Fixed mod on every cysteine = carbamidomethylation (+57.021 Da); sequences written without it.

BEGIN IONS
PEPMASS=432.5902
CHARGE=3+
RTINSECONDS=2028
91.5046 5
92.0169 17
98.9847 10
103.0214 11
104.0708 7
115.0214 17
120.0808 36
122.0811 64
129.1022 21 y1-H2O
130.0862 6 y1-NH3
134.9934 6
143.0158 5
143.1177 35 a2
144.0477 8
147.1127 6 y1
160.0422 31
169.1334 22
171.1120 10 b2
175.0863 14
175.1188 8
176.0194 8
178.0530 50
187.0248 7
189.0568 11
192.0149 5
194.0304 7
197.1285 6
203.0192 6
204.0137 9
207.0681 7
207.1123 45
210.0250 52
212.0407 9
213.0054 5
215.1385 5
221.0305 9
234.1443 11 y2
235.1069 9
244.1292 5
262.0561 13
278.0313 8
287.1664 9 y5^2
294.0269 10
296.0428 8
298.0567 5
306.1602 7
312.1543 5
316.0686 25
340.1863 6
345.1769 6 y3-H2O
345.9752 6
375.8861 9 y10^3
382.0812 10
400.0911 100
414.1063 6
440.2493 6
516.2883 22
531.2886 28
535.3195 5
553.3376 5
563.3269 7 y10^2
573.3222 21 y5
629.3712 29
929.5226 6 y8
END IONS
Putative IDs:
  AVPVDKLPLESK, 0.80

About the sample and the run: Sample: Arabidopsis thaliana. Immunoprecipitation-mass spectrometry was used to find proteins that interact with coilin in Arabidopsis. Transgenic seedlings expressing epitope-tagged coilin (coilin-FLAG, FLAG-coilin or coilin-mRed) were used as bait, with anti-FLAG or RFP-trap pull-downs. Conditions of this sample: strain: Col-0; material: seedlings; time: 2 weeks old. The proteins had been digested by trypsin. Spectra were recorded on Q Exactive using HCD fragmentation.